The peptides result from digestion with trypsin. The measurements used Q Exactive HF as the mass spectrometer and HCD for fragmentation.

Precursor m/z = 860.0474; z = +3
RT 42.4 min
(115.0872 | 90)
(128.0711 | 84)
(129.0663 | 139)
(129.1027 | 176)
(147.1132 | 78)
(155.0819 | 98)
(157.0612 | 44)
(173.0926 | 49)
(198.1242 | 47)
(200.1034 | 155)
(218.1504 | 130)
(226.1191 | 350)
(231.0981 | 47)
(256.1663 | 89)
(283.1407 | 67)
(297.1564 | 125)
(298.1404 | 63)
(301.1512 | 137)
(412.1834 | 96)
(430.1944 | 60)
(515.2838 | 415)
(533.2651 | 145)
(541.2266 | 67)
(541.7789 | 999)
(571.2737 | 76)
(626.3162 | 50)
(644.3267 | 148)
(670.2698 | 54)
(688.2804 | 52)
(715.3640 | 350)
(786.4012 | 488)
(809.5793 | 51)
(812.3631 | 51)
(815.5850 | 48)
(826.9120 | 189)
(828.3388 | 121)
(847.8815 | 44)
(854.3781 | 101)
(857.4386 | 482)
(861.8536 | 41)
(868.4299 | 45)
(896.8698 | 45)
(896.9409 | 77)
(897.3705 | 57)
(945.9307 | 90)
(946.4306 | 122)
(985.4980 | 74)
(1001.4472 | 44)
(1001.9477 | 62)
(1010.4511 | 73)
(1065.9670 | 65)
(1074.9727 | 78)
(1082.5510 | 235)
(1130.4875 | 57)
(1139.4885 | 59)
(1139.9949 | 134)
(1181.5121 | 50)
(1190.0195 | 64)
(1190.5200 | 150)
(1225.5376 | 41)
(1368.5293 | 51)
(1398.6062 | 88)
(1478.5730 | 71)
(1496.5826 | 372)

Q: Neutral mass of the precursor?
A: Take the m/z, subtract 1.00728, multiply what remains by 3, and you get 2577.120 Da.

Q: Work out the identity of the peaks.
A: 147.1132 (y1 +K); 218.1504 (y2 +A); 515.2838 (y5 +PAE); 644.3267 (y6 +E); 715.3640 (y7 +A); 786.4012 (y8 +A); 857.4386 (y9 +A); 985.4980 (y10 +Q); 1082.5510 (y11 +P); 541.7789 (y11(2+)); 826.9120 (y16(2+)); 945.9307 (y18(2+) +GT(ph)); 1010.4511 (y19(2+) +E); 1074.9727 (y20(2+) +E); 1139.4885 (y21(2+) +E); 1190.0195 (y22(2+) +T); 1225.5376 (y23(2+) +A); 129.0663 (b2 +GA); 200.1034 (b3 +A); 301.1512 (b4 +T); 430.1944 (b5 +E); 688.2804 (b7 +EE); 1496.5826 (b14); 896.8698 (b17(2+) +PQA); 129.1027 (y1-18); 626.3162 (y6-18); 533.2651 (y11-17(2+)); 868.4299 (y17-98(2+)); 896.9409 (y18-98(2+)); 1001.4472 (y19-18(2+)); 1001.9477 (y19-17(2+)); 1065.9670 (y20-18(2+)); 1130.4875 (y21-18(2+)); 1181.5121 (y22-17(2+)); 283.1407 (b4-18); 412.1834 (b5-18); 541.2266 (b6-18); 670.2698 (b7-18); 828.3388 (b9-98); 1398.6062 (b14-98); 1478.5730 (b14-18); 812.3631 (b16-98(2+)); 847.8815 (b17-98(2+)); 854.3781 (precursor-17(3+)); 155.0819 (int AT-18); 173.0926 (int AT); 198.1242 (int PQ-28); 226.1191 (int PQ); 231.0981 (int TE); 297.1564 (int PQA); 298.1404 (int AEP); 571.2737 (int PKESE); 897.3705 (b17(2+) 13C); 946.4306 (y18(2+) 13C); 1139.9949 (y21(2+) 13C); 1190.5200 (y22(2+) 13C)

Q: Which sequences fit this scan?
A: GAATEEEGT(ph)PKESEPQAAAEPAEAK
Confidence in the match: 0.99